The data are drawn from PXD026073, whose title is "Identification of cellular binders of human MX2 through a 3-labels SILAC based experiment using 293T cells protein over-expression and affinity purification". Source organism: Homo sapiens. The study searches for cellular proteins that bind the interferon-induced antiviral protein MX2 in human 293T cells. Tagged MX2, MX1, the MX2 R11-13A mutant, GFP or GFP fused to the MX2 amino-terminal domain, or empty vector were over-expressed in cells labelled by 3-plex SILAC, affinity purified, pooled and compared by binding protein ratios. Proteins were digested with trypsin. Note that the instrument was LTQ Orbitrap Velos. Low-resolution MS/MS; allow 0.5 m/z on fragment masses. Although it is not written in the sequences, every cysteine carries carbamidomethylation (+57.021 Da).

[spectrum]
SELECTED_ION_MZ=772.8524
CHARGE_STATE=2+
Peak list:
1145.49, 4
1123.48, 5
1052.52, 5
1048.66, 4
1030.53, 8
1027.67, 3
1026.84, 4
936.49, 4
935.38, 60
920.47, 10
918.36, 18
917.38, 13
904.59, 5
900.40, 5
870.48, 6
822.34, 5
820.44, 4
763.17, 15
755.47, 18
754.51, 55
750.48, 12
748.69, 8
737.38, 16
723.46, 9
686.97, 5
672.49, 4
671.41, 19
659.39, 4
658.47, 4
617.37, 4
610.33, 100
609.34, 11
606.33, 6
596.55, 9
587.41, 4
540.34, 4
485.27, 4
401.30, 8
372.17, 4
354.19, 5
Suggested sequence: GDLNDCFIPCTPK(+8)
Reliability: 99%
Other possibilities: none in contention
Mods: a heavy SILAC label on K13
Chemical formula: C59[13C]6H101N15[15N]2O22S2
Calculated monoisotopic mass: 1543.6890 Da
Cleavages seen: 6 of 12
Source protein: C-1-tetrahydrofolate synthase, cytoplasmic (MTHFD1, P11586)
Position in protein: 138-150
Fragment annotation:
* 610.33 = y5
* 723.46 = y6
* 870.48 = y7
* 1030.53 = y8
* 1145.49 = y9
* 686.97 = y11 2+
* 822.34 = b7
* 935.38 = b8
* 917.38 = b8-H2O
* 918.36 = b8-NH3
* 372.17 = a4
* 936.49 = b8 iso1